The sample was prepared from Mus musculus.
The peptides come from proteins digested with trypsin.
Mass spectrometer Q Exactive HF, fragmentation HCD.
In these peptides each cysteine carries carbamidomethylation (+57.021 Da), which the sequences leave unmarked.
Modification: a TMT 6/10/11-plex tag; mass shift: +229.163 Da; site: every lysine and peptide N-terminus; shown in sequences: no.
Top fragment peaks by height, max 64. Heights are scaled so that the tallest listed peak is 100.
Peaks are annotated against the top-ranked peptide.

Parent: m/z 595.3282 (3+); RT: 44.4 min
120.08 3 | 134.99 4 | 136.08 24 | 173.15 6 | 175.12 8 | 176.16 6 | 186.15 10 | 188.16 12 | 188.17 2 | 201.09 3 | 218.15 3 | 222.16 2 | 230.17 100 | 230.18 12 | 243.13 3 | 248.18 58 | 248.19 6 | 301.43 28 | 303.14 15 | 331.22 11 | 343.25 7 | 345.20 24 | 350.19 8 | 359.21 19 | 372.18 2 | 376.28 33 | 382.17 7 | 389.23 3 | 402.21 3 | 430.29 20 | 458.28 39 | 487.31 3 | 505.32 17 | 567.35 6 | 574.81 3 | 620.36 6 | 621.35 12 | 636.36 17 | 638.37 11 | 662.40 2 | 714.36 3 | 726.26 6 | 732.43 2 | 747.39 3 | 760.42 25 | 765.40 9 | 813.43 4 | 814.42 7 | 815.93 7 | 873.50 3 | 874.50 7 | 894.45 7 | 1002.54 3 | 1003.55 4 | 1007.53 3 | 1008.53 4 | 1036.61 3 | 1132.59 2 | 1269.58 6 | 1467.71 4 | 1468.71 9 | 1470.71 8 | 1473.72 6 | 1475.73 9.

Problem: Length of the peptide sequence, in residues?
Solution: Number of residues: 10.

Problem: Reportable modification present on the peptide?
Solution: No, nothing to report.

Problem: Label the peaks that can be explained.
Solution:
  376.28 y1
  505.32 y2
  636.36 y3
  765.40 y4
  894.45 y5
  1007.53 y6
  359.21 b1
  458.28 b2
  621.35 b3
  389.23 b4^2+
  574.81 b7^2+
  487.31 y2-H2O
  747.39 y4-H2O
  760.42 b4-NH3
  873.50 b5-NH3
  1002.54 b6-NH3
  331.22 a1
  430.29 a2
  372.18 int LEE
  136.08 imm(Y)
  230.17 whole tag
  1003.55 b6-NH3 iso1
  1008.53 y6 iso1

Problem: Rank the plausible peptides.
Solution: EVYRLEEMEK
Confidence: 0.99

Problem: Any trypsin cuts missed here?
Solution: After R4; 1 in total.